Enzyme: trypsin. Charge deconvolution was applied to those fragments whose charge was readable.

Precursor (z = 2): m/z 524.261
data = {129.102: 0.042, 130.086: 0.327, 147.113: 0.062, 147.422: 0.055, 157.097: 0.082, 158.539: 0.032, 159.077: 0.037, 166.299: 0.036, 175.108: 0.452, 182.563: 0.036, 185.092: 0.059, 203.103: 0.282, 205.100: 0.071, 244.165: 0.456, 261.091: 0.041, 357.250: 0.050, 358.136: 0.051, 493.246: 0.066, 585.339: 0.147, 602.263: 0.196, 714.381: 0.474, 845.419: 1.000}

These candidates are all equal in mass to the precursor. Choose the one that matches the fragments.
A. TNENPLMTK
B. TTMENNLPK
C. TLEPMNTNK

B. The b and y ions that match come to 1 for A, 7 for B and 1 for C.

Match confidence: firm, 99%
Fragment ions: y7 at 845.419 | y6 at 714.381 | y2 at 244.165 | a2 at 175.108 | y1-NH3 at 130.086 | b2 at 203.103 | y5 at 585.339 | y1 at 147.113 | b2-H2O at 185.092 | int. ENN at 358.136 | y3 at 357.250 | y1-H2O at 129.102 | int. ME at 261.091